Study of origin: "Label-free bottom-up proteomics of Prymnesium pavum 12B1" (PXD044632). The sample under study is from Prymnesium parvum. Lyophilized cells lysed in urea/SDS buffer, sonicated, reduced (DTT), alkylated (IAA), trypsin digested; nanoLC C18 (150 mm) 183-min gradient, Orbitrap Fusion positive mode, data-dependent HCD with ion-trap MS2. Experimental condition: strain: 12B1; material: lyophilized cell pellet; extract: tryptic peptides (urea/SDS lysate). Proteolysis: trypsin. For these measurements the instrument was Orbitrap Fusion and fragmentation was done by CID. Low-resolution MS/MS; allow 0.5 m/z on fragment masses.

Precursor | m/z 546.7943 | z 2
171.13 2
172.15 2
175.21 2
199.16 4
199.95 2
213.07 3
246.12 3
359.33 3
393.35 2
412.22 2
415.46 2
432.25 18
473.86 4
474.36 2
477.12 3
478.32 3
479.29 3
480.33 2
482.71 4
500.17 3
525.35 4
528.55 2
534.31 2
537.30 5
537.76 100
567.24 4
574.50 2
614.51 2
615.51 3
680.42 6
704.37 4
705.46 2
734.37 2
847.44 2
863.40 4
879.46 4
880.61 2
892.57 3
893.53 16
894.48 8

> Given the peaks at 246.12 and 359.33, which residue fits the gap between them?
The match is leucine or isoleucine (L/I): gap 113.21, residue mass 113.08.

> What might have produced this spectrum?
AGTPM(ox)FLLAR
Assignment confidence: secure, 99%

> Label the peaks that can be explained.
y2	246.12
y3	359.33
y7++	432.25
y8++	482.71
precursor-H2O++	537.76
b7	734.37
b8	847.44
y7	863.40

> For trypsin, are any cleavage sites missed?
No.

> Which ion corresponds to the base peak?
The peak at m/z 537.76 is precursor-H2O++: the whole peptide after loss of water.

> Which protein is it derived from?
asparagine synthase (glutamine-hydrolyzing) (AB1Y20_021799, A0AB34JMG7), residues 369 to 378.

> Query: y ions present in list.
y2, y3, y7 and y8.